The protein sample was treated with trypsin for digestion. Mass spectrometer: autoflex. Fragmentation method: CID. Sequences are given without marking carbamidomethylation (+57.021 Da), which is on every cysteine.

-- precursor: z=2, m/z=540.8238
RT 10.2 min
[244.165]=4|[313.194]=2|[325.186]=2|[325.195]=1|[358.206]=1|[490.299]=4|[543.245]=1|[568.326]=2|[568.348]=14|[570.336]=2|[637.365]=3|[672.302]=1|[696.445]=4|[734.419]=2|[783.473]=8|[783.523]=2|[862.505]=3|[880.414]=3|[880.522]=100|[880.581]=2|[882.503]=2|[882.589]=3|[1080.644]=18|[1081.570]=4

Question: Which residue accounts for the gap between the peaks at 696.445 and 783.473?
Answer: The two peaks differ by 87.028; this matches serine (S), residue mass 87.032.

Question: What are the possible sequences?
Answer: TVPSKPLNPK
How sure: confident, 99%

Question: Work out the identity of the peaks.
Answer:
- 880.522: y8
- 1080.644: parent
- 568.348: y5
- 783.473: y7
- 244.165: y2
- 696.445: y6
- 490.299: y9(2+)
- 637.365: PSKPLN internal
- 862.505: y8-18
- 325.186: PLN internal
- 358.206: y3

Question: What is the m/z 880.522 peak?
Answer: m/z: 880.522 | Ion: y8 | Description: the last 8 residues (PSKPLNPK), charge 1+

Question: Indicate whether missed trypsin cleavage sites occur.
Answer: No, none.

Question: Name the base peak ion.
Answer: The ion observed at m/z 880.522 is y8. It represents the last 8 residues (PSKPLNPK), charge 1+.

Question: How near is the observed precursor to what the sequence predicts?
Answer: The error is -0.8 ppm, given a calculated m/z of 540.8242.